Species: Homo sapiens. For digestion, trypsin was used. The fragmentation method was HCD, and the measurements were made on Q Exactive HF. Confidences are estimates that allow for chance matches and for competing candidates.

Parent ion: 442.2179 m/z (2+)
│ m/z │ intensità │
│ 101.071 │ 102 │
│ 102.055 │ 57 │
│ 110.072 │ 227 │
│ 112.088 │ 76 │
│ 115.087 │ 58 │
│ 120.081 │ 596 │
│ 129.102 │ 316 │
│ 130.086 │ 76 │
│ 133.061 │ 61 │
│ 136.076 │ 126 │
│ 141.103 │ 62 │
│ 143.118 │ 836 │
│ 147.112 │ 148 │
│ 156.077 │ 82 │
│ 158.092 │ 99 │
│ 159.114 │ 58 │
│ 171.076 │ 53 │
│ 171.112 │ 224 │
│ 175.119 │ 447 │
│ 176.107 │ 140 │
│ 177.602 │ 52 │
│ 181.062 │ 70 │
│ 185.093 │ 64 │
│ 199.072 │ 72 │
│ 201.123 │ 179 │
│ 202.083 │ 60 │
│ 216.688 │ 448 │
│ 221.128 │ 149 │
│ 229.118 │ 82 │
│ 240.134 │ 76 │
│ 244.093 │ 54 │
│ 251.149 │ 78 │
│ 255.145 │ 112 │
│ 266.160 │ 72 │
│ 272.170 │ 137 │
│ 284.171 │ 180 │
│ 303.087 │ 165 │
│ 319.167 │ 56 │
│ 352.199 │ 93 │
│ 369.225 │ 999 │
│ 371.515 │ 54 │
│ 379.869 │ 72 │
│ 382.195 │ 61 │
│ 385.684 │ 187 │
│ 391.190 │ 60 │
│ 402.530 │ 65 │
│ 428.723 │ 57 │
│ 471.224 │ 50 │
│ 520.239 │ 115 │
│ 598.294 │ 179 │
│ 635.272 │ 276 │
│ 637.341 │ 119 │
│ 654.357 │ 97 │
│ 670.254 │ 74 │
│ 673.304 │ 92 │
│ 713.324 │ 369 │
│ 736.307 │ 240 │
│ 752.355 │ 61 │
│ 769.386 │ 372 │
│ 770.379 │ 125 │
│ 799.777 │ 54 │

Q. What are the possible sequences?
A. AVDGGDPPR
ID confidence: secure

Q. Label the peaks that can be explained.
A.
imm R-NH3: 112.088
a2: 143.118
y1-NH3: 158.092
b2: 171.112
y1: 175.119
y2-NH3: 255.145
y2: 272.170
y3-NH3: 352.199
y3: 369.225
y6: 598.294
y7: 713.324

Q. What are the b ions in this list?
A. b2.